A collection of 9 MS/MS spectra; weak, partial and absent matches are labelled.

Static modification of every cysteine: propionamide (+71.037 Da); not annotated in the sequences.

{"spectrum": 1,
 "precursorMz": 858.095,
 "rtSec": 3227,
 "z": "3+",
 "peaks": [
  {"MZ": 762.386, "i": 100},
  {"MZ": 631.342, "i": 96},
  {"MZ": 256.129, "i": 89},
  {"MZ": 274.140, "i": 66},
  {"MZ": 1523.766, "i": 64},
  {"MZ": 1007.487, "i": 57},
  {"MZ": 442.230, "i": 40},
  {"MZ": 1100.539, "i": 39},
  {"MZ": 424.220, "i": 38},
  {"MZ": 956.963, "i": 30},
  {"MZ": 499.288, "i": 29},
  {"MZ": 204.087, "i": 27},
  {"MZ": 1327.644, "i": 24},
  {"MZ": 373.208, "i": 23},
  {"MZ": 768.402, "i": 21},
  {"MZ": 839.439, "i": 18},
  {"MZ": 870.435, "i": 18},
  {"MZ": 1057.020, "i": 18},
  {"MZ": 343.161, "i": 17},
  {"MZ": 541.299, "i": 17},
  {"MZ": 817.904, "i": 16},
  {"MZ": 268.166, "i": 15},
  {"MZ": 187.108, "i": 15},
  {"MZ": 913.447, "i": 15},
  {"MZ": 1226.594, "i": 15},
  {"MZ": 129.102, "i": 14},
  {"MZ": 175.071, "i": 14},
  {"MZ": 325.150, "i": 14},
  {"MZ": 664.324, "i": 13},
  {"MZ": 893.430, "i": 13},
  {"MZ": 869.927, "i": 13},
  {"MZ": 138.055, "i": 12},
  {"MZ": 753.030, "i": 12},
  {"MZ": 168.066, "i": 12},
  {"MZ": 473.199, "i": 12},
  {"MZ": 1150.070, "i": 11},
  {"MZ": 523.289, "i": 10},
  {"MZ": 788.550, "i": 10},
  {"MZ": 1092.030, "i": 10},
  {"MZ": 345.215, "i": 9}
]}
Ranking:
1) SSVVSVTSSSQPVTCNVAHPATNTK	0.99
Order not fixed by the main ion series: S10-Q11, P12-V13, C15-V17, P20-K25
Ions assigned:
y1-H2O 129.102
b2 175.071
int SV 187.108
b3-H2O 256.129
b3 274.140
a4 345.215
b4 373.208
b5-H2O 442.230
b6-H2O 541.299
y6 631.342
y12^2 664.324
y14^2 762.386
y7 768.402
y15-NH3^2 817.904
y8 839.439
y16^2 869.927
y16^2 13C 870.435
y17^2 913.447
y18^2 956.963
y19^2 1007.487
y20^2 1057.020
y21-NH3^2 1092.030
y21^2 1100.539
y22^2 1150.070
y11 1226.594
y12 1327.644
y14 1523.766

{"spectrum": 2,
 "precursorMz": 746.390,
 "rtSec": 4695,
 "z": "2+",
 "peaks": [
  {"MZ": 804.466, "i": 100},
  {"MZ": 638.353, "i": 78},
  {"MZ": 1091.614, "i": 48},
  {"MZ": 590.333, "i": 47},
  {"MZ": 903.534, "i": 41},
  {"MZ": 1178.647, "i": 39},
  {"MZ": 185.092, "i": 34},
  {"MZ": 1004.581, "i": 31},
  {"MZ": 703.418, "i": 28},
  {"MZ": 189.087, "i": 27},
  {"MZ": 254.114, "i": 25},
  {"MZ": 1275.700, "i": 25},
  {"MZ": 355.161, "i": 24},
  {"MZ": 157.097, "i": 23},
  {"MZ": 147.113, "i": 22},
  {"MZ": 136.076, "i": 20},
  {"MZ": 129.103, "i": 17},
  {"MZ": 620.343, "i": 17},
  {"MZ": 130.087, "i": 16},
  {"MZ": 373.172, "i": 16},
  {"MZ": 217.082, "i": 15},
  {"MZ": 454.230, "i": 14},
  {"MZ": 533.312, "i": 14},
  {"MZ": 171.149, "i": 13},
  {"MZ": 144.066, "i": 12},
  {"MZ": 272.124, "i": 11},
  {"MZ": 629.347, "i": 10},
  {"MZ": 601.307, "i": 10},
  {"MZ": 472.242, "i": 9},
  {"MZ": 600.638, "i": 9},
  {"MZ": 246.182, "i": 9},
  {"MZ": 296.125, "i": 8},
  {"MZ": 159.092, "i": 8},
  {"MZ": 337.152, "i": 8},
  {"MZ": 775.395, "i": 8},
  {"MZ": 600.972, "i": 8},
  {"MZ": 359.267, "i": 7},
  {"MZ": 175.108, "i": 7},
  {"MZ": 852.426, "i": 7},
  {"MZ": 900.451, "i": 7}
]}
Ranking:
1) DTPSSTVTLGCLVK	0.99
Order not fixed by the main ion series: D1-T2
Ions assigned:
y1-H2O 129.103
y1-NH3 130.087
y1 147.113
int PS-CO 157.097
int PS 185.092
a2 189.087
b2 217.082
y2 246.182
int PSS-H2O 254.114
int PSS 272.124
b3-H2O 296.125
y3 359.267
int TPSS 373.172
int PSSTV 472.242
y4 533.312
y5 590.333
y12-H2O^2 629.347
y12^2 638.353
y6 703.418
y7 804.466
y8 903.534
y9 1004.581
y10 1091.614
y11 1178.647
y12 1275.700

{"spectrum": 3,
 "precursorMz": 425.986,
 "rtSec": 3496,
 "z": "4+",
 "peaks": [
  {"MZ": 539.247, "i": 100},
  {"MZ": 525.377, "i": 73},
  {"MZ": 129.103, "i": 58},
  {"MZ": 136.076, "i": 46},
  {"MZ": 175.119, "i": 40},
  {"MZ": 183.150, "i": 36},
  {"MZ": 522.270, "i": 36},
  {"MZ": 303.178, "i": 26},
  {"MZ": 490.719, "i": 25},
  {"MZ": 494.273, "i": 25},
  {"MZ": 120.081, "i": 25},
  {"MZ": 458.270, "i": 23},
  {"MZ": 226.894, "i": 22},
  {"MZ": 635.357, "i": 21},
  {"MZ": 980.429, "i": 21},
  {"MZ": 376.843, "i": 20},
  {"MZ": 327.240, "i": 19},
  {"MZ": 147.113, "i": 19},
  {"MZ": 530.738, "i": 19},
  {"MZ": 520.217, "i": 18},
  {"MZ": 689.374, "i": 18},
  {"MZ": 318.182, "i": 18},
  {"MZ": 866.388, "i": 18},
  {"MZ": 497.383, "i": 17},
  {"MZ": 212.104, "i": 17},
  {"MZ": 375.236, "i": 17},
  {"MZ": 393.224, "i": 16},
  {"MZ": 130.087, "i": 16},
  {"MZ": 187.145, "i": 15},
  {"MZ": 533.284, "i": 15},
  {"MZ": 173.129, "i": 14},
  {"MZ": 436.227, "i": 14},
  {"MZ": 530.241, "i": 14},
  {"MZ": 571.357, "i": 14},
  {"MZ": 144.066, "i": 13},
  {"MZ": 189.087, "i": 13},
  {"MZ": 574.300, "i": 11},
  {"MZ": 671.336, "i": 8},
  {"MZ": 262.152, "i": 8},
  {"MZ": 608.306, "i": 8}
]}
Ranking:
1) KVVVVVPNEEDW[+31.9898]KK	0.85
Protein's organism: Homo sapiens | Order not fixed by the main ion series: K1-V3, D11-K13
Ions assigned:
y1-H2O 129.103
y1-NH3 130.087
y1 147.113
b3 327.240
y7^2 490.719
a5 497.383
b5 525.377
y8-H2O^2 530.241
y8-NH3^2 530.738
y8^2 539.247
y4 608.306
y6 866.388
y7 980.429

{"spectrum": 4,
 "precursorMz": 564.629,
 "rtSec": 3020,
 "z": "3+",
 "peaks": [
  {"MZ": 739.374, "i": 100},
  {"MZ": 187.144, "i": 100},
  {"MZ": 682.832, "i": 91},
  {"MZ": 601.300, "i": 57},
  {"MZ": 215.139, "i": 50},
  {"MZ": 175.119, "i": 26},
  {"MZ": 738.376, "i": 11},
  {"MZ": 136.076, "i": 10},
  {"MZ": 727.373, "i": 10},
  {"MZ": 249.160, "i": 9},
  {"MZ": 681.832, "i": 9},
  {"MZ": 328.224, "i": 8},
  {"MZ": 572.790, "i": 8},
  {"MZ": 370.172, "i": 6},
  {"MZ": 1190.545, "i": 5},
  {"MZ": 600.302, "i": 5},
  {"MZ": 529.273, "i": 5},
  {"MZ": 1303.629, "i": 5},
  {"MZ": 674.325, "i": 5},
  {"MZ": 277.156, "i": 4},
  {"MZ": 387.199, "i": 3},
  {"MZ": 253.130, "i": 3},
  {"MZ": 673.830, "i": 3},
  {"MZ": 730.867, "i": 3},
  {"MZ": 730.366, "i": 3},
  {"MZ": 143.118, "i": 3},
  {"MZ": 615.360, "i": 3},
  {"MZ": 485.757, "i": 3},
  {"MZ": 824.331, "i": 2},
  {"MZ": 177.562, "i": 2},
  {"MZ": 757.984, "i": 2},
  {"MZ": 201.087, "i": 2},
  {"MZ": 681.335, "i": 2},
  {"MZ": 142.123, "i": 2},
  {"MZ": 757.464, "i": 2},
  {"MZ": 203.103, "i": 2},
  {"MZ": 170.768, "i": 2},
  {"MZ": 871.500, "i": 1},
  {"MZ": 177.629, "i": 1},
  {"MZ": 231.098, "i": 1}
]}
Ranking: unassigned

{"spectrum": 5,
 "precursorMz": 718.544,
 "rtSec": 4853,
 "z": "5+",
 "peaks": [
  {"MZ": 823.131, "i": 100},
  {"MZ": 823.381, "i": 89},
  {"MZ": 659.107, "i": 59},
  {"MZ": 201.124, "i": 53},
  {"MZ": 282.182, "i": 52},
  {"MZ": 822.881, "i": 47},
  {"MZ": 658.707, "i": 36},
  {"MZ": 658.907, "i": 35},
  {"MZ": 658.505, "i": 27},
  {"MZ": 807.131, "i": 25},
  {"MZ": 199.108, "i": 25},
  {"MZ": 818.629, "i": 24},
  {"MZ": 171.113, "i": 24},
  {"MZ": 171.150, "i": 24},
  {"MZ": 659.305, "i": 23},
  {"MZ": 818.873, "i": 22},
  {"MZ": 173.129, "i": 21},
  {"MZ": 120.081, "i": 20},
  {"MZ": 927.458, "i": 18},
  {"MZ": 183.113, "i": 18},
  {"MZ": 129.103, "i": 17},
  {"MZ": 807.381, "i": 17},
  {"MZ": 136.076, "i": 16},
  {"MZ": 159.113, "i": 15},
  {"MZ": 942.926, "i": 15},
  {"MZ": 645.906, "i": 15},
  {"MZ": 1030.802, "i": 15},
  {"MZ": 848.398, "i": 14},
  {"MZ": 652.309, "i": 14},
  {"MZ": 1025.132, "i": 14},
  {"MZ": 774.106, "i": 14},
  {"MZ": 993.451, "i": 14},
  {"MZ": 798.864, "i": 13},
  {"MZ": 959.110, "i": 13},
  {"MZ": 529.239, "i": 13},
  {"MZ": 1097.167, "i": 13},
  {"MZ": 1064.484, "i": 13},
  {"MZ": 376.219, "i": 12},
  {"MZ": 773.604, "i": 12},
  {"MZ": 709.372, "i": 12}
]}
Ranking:
1) LSVPTSEWQRGDVFTCSVM[+15.9949]HEALHNHYTQK as its M+1 isotope	0.60
Ions assigned:
imm(F) 120.081
y1-H2O 129.103
imm(Y) 136.076
a2 173.129
b2-H2O 183.113
b2 201.124
b3-H2O 282.182
y3 376.219
y27^5 658.505
y27^5 13C 658.707
y27^5 13C2 658.907
y27^5 13C3 659.107
y15^2 942.926
y16^2 993.451
y25^3 1030.802
y26^3 1064.484

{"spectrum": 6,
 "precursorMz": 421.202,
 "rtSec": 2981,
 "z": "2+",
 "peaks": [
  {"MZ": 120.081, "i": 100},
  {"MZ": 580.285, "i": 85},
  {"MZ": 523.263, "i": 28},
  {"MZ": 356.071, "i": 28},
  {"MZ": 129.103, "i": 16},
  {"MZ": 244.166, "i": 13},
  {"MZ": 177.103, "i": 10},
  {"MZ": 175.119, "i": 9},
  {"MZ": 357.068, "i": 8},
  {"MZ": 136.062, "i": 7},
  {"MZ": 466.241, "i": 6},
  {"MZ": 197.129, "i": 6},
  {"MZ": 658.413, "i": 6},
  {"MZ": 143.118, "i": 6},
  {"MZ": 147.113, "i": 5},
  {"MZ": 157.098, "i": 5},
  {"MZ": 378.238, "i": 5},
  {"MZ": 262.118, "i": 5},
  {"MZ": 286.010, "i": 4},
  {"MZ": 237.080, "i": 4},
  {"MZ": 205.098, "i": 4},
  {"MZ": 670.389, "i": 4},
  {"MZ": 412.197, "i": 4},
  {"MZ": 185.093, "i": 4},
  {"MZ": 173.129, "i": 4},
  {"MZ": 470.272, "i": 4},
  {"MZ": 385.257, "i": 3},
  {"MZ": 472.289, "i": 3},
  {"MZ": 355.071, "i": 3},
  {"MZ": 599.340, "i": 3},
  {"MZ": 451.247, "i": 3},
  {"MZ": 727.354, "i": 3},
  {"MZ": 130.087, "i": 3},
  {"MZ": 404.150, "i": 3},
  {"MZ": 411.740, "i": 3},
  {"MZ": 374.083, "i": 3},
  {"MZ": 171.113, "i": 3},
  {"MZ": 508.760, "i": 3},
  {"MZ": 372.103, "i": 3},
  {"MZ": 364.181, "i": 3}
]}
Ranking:
1) NFGM[+31.9898]GKR	0.85
Order not fixed by the main ion series: M4-K6
Ions assigned:
imm(F) 120.081
y1 175.119
int FG-CO 177.103
int FG 205.098
b2 262.118
y6^2 364.181
precursor-H2O^2 412.197
y4 523.263
y5 580.285
y6 727.354

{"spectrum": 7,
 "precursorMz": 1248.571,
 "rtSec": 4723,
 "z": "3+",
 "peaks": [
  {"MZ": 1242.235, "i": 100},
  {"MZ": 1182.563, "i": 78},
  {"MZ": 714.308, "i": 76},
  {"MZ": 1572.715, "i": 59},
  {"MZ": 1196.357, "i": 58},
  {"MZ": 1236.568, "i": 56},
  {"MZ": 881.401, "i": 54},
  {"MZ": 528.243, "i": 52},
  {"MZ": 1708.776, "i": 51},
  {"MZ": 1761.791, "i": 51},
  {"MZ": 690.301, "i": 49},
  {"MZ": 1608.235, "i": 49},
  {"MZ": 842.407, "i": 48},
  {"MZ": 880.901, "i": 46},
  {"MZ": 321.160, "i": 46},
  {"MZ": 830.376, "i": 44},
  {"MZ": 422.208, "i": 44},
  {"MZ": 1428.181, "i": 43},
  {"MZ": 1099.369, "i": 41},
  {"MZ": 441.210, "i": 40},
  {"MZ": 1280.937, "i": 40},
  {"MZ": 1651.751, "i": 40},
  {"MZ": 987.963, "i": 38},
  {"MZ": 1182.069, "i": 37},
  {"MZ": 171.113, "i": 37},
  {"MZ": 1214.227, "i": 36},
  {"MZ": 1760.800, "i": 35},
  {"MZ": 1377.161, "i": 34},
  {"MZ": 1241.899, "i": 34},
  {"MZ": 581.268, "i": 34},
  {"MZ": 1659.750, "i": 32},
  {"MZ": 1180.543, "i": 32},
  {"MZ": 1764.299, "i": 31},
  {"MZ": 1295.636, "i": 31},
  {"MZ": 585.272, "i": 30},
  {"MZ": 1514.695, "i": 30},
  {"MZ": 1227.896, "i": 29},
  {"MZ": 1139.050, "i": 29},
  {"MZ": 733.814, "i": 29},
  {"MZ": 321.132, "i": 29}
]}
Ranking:
1) TPQNSADCTYNLSSTLTLTSTQYNSHKEYTCK as its M+2 isotope	0.80
2) TPQNSADCTYN[+0.9840]LSSTLTLTSTQYNSHKEYTCK as its M+1 isotope	0.15
Ions assigned under the best match:
a2 171.113
y2 321.160
y3 422.208
b4 441.210
b5 528.243
b6-H2O 581.268
y4 585.272
b7 714.308
y13^2 830.376
y6 842.407
y14^2 880.901
y14^2 13C 881.401
y16^2 987.963
y9 1180.543
y20^2 1182.069
y20^2 13C 1182.563
y31^3 1214.227
precursor-H2O^3 1241.899
precursor-NH3^3 1242.235
y22^2 1295.636
y23^2 1377.161
b27^2 1514.695
y12 1572.715
b29-H2O^2 1651.751
y13 1659.750
y14 1760.800
y14 13C 1761.791

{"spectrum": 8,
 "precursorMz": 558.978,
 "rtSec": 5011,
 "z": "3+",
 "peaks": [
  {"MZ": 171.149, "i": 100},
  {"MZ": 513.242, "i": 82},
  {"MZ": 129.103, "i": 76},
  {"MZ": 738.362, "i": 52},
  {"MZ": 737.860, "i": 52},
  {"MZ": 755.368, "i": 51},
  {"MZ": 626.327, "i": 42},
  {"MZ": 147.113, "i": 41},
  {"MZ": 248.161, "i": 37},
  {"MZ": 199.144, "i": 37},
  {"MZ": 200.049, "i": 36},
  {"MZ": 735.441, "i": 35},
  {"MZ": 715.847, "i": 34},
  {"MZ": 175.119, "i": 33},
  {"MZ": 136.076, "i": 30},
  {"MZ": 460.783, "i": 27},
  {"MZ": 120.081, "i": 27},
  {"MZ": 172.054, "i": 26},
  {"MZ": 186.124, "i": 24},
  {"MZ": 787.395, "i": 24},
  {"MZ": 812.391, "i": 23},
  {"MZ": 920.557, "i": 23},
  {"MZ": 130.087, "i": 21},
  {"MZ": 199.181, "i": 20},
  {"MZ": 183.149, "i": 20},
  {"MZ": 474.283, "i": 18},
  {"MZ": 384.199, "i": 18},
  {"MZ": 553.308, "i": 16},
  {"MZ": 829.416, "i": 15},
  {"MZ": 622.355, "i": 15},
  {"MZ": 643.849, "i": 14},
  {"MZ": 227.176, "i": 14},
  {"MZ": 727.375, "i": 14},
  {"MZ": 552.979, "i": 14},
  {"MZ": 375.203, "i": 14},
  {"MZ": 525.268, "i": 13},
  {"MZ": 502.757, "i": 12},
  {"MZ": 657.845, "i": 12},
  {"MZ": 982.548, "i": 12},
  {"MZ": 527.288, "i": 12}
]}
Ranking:
1) [+27.9949]-RAQELEGKLNFLTK	0.80
Ions assigned:
imm(F) 120.081
y1-H2O 129.103
y1-NH3 130.087
y1 147.113
int GK 186.124
y2 248.161
int LNF 375.203
b3 384.199
y8^2 460.783
b4 513.242
b9^2 527.288
precursor-H2O^3 552.979
precursor-NH3^3 553.308
y5 622.355
b5 626.327
b11^2 657.845
a6 727.375
y6 735.441
b6 755.368
b7 812.391
y8 920.557

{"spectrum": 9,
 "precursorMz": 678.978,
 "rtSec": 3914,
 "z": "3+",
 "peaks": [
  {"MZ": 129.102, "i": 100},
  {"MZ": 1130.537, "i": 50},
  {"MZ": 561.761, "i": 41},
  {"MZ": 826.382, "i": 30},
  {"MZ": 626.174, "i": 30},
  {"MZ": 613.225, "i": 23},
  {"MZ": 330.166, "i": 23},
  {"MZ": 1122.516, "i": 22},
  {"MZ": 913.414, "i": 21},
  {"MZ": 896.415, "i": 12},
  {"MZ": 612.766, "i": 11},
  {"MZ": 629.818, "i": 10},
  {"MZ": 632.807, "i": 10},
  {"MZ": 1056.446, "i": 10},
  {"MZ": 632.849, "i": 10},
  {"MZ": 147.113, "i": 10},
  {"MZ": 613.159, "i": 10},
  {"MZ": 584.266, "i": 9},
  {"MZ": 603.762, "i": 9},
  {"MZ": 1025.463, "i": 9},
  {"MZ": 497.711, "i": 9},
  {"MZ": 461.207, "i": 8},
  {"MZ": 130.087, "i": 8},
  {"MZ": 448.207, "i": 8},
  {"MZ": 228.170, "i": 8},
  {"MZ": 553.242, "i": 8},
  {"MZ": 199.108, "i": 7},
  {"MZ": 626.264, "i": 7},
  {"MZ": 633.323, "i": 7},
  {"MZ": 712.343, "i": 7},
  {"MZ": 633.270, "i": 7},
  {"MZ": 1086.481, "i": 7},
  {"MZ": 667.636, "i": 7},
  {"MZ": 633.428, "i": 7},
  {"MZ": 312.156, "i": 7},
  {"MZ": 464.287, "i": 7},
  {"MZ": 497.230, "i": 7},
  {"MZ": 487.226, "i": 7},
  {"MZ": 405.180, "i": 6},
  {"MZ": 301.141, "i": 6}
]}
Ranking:
1) DNTRPGANSPEMW[+31.9898]SEAIK	0.25
2) DNTRPGANSPEM[+31.9898]WSEAIK	0.10
Ions assigned under the best match:
y1-H2O 129.102
y1-NH3 130.087
y1 147.113
b8-NH3^2 405.180
b9-H2O^2 448.207
b4 487.226
y9-NH3^2 553.242
y9^2 561.761
b7 712.343
b8 826.382
y7 896.415
b9 913.414
y8 1025.463
y9 1122.516

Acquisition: The sample is from Homo sapiens. Experimental condition: strain: LX-2; material: cell lysate; treatment: TGF-β1. The protease here was trypsin. Data were collected with HCD fragmentation on Q Exactive.